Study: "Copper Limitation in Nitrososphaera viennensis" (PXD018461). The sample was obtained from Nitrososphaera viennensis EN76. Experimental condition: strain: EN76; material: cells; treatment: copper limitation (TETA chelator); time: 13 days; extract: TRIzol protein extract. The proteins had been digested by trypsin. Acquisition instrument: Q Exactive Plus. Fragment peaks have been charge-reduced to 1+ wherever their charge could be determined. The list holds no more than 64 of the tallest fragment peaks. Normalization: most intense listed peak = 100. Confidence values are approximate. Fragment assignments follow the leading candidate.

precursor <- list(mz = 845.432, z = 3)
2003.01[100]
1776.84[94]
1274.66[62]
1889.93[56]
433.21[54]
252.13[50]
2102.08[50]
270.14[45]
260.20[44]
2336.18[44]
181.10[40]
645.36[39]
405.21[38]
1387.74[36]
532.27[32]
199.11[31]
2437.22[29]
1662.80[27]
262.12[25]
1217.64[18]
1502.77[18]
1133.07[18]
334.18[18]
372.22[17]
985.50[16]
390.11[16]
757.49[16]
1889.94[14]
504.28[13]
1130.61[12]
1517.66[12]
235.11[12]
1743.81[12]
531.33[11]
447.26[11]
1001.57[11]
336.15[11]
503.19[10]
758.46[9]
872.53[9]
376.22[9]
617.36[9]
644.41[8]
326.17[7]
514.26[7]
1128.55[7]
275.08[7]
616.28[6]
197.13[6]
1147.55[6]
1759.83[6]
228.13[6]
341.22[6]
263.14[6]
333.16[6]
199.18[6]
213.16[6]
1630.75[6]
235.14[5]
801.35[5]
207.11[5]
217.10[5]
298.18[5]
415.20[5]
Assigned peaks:
ion	m/z
y2+ +LK	260.20
y4+ +RD	531.33
y5+ +I	644.41
y6+ +I	757.49
y8+ +ED	1001.57
y9+ +E	1130.61
y10+ +S	1217.64
y11+ +G	1274.66
y12+ +L	1387.74
y13+ +D	1502.77
y14+ +C[Carbamidomethyl]	1662.80
y15+ +N	1776.84
y16+ +I	1889.93
y17+ +L	2003.01
y18+ +V	2102.08
y19++ +Y	1133.07
y20+ +A	2336.18
y21+ +T	2437.22
b2+ +PT	199.11
b3+ +A	270.14
b4+ +Y	433.21
b5+ +V	532.27
b6+ +L	645.36
b10+	1147.55
y15-NH3+	1759.83
b2-H2O+	181.10
b3-H2O+	252.13
b4-H2O+	415.20
b5-H2O+	514.26
a4+	405.21
a5+	504.28
a6+	617.36
internal AY-CO	207.11
internal VL	213.16
internal IN	228.13
internal AY	235.11
internal NC[Carbamidomethyl]	275.08
internal AYV	334.18
internal TAY	336.15
internal LIN	341.22
internal YVL	376.22
internal NC[Carbamidomethyl]D	390.11
internal AYVL	447.26
internal INC[Carbamidomethyl]D	503.19
Assignment: PTAYVLINC[Carbamidomethyl]DLGSEEDIIRDLK (prob. 99%)
Modified residues: carbamidomethylation on C9
Calculated monoisotopic mass: 2533.2734 Da
Share of listed intensity explained: 86%
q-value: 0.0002
Protein's organism: Nitrososphaera viennensis
Residues whose order the peaks leave open: E15-D16, R19-D20, L21-K22